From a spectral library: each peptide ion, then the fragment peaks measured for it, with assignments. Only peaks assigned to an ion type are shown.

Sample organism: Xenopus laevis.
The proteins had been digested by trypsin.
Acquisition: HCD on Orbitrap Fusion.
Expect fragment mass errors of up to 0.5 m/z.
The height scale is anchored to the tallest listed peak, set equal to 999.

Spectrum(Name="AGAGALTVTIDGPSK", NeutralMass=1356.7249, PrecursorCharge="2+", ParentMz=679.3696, mz=np.array([129.06,147.11,200.15,229.10,257.11,300.12,328.17,331.18,388.18,413.19,423.19,503.17,616.34,717.33,718.45,816.44,817.37,917.42,918.42,1030.52,1158.54]), intensity=np.array([415,234,128,131,375,334,370,162,658,169,103,317,202,520,128,482,185,999,500,494,153]), ion=["b2","y1","b3","a4","b4","a5","b5","y3","y4","a6","b6-H2O","y5","y6","y7","y7 isotope","y8","y8 isotope","y9","y9 isotope","y10","y12"])
Probability: 99%

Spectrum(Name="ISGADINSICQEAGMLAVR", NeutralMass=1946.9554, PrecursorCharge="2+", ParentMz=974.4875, mz=np.array([173.15,175.12,345.23,416.15,426.23,444.16,458.24,717.29,846.41,1077.43,1078.52,1190.54,1277.57,1278.71,1391.66,1392.66,1504.85]), intensity=np.array([331,430,301,321,258,572,353,456,352,999,677,302,501,343,916,559,248]), ion=["a2","y1","y3","a5","b5-H2O","b5","y4","y7","y8","y10","y10 isotope","y11","y12","y12 isotope","y13","y13 isotope","y14"])
Probability: 99%

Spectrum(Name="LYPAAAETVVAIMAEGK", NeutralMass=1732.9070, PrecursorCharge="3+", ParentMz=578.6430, mz=np.array([136.04,147.14,204.12,249.14,277.16,294.22,333.09,404.20,535.22,648.37,719.30,720.27,818.38]), intensity=np.array([897,303,310,981,299,231,292,525,628,497,999,386,575]), ion=["immonium Y","y1","y2","a2","b2","b6^2","y3","y4","y5","y6","y7","y7 isotope","y8"])
Probability: 99%

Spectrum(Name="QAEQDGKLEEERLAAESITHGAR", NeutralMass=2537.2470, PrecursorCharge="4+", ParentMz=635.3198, mz=np.array([172.10,200.23,220.62,271.22,303.07,312.15,371.15,440.21,541.21,542.35,629.24,631.18,706.01,731.56,770.67,780.55,835.36,934.18]), intensity=np.array([55,43,74,100,82,46,58,123,169,58,115,999,61,140,50,107,88,136]), ion=["a2","b2","y4^2","y5^2","y3","b3-NH3","y7^2","y4","y5","y5 isotope","b6 or b11^2","prec-H2O^4","y13^2","y20-H2O^3","y14^2","y21^3","y15^2 or b15^2","b17-H2O^2"])
Probability: 99%

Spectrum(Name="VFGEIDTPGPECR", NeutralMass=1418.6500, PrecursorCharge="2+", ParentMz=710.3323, mz=np.array([120.19,175.17,219.17,247.02,304.14,546.24,641.26,658.34,759.26,874.35,987.56,1173.53]), intensity=np.array([510,633,953,512,382,591,355,999,601,527,355,442]), ion=["immonium F","y1","a2","b2","b3","b5","y6-NH3","y6","y7","y8","y9","y11"])
Probability: 99%